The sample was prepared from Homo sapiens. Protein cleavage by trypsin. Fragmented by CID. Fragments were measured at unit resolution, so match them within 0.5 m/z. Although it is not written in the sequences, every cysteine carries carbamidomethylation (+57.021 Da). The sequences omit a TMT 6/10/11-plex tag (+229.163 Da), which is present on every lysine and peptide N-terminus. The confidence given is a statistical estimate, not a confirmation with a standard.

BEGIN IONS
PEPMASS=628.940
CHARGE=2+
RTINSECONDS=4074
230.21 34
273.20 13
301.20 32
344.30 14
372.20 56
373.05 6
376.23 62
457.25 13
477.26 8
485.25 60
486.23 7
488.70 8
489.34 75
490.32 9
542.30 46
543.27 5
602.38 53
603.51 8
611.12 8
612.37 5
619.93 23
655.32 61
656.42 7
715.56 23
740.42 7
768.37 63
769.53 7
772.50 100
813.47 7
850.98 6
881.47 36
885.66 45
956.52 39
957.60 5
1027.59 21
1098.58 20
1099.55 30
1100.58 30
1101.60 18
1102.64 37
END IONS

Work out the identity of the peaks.
273.20	a1
301.20	b1
344.30	a2
372.20	b2
373.05	b2 isotope
376.23	y1
457.25	a3
485.25	b3
486.23	b3 isotope
489.34	y2
490.32	y2 isotope
542.30	b4
543.27	b4 isotope
602.38	y3
603.51	y3 isotope
619.93	precursor-H2O++
655.32	b5
656.42	b5 isotope
715.56	y4
740.42	a6
768.37	b6
769.53	b6 isotope
772.50	y5
881.47	b7
885.66	y6
956.52	y7
957.60	y7 isotope

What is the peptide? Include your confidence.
{"AALGLILK": 0.99}

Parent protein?
Methylcrotonoyl-CoA carboxylase subunit alpha, mitochondrial (MCCC1, Q96RQ3), residues 511 to 518.

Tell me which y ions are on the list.
y1, y2, y3, y4, y5, y6 and y7.

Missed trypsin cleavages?
Missed cleavages: none.